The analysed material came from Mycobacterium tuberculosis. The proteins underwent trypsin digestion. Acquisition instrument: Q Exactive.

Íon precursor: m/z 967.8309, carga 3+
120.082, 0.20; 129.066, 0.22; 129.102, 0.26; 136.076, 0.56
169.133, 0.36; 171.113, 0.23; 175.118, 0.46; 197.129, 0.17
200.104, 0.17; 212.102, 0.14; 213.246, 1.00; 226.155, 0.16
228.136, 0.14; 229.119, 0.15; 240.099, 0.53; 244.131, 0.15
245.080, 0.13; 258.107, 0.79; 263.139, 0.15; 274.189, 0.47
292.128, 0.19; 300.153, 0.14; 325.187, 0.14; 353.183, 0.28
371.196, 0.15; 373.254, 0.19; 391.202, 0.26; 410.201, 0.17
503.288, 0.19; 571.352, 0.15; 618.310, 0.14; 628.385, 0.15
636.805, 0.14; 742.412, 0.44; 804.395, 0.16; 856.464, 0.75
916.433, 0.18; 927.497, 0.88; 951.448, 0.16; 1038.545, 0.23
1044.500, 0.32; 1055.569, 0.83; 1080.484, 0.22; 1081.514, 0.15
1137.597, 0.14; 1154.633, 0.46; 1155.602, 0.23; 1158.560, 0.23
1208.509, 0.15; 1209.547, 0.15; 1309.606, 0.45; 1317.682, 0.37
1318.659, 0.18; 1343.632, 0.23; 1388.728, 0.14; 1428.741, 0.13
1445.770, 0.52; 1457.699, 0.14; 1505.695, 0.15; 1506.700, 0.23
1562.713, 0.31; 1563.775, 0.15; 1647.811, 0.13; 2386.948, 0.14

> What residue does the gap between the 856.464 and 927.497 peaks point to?
Measured gap 71.033 versus residue mass 71.037: a match to alanine (A).

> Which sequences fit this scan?
KDPIFDEAQIDAIGAYVQANGGGPTVVR
Confidence: confident, 99%

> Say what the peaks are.
175.118 y1 +R | 274.189 y2 +V | 373.254 y3 +V | 571.352 y5 +PT | 628.385 y6 +G | 742.412 y8 +GG | 856.464 y9 +N | 927.497 y10 +A | 1055.569 y11 +Q | 1154.633 y12 +V | 1317.682 y13 +Y | 1388.728 y14 +A | 1445.770 y15 +G | 244.131 b2 +KD | 916.433 b8 | 1044.500 b9 +Q | 636.805 b11²⁺ +ID | 1343.632 b12 +A | 1038.545 y11-NH3 | 1137.597 y12-NH3 | 1428.741 y15-NH3 | 129.066 internal GA | 171.113 internal IG | 200.104 internal AQ | 212.102 internal GGP | 228.136 internal VQ | 229.119 internal ID | 263.139 internal YV | 292.128 internal GAY | 300.153 internal IDA | 120.082 immonium F | 136.076 immonium Y

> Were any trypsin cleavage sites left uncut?
Total missed: 1 (after K1).

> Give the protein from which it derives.
Cytochrome bc1 complex cytochrome c subunit (qcrC, P9WP35), residues 120 to 147.